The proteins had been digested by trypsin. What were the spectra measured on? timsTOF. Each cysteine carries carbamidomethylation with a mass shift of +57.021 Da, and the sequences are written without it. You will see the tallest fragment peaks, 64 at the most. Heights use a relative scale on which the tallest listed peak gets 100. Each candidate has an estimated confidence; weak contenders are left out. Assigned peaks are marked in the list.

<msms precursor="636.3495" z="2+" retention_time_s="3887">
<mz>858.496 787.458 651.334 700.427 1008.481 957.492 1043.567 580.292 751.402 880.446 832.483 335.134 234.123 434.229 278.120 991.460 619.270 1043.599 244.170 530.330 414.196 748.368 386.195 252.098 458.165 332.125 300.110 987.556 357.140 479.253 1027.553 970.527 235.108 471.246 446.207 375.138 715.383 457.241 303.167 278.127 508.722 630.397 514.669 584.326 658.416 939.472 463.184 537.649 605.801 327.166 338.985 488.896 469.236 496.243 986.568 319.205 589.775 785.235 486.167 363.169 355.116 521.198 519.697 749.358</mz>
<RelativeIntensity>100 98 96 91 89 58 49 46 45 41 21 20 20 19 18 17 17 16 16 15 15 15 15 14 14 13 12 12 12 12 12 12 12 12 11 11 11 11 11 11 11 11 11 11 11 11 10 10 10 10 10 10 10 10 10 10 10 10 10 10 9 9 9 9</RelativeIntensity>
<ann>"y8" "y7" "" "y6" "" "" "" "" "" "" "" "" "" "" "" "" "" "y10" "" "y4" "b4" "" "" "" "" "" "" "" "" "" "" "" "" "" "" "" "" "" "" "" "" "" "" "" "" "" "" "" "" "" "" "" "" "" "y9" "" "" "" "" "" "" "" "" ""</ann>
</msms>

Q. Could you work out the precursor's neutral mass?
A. 1270.684 Da, which is the difference m/z − 1.00728 multiplied by 2.

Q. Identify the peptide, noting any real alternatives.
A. DLGQASGLLLER
Confidence: 99%